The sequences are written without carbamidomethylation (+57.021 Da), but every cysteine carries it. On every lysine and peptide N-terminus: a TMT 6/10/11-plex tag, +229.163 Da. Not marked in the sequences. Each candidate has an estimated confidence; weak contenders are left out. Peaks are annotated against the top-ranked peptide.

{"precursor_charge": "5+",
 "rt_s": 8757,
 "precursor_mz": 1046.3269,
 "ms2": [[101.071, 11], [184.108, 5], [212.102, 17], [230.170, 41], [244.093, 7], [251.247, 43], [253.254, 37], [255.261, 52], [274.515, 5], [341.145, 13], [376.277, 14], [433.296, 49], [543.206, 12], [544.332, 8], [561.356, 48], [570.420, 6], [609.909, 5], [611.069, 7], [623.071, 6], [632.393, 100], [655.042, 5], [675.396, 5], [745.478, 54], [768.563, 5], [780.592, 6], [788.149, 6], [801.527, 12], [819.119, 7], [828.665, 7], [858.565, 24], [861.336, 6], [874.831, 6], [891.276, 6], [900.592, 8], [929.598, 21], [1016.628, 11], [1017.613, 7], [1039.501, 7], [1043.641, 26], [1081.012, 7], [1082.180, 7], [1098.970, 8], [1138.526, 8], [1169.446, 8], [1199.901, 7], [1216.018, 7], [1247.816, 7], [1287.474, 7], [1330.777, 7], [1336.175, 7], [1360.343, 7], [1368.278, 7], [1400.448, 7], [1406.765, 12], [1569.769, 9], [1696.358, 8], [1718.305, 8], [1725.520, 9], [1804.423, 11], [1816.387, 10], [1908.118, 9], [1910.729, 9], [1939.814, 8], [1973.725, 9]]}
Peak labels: 376.277 [y_1+ +K]; 433.296 [y_2+ +G]; 561.356 [y_3+ +Q]; 632.393 [y_4+ +A]; 745.478 [y_5+ +L]; 858.565 [y_6+ +L]; 929.598 [y_7+ +A]; 1043.641 [y_8+ +N]; 801.527 [b_3+ +KVD]; 900.592 [b_4+ +V]; 1336.175 [b_16++]; 544.332 [y_3-NH3+]; 184.108 [int PN-CO]; 212.102 [int PN]; 244.093 [int DQ]; 341.145 [int PNE]; 543.206 [int PNESD]; 101.071 [immonium Q]; 230.170 [whole tag]
Proposed peptide: KVDVDQFDEDKYEEQDDENEQISGPNESDVNALLAQGK
Match confidence: probable
Precursor error: +3.9 ppm | Share of listed intensity explained: 52% | Protein match: Actin-related protein 2/3 complex subunit 5 (MGAL_10B032881, A0A8B6DAL8) | Residues: 12-49 | Neutral mass: 5226.598 Da

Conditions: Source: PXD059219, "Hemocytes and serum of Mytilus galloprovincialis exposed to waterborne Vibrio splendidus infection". The material is from Mytilus galloprovincialis. Hemolymph pools centrifuged into hemocytes and serum; urea/thiourea/CHAPS lysis, acetone precipitation, TCEP/IAA, trypsin digestion; TMT-10plex labelling (5 control, 5 infected), high-pH reversed-phase fractionation into 8 fractions; nanoLC-MS/MS on LTQ-Orbitrap Elite. Sample details: run type: fraction series; material: hemocytes; tmt mix: 5 control and 5 Vibrio splendidus infected pools; fraction: high pH fraction 5. The peptides come from proteins digested with trypsin. Note that the instrument was LTQ Orbitrap Elite.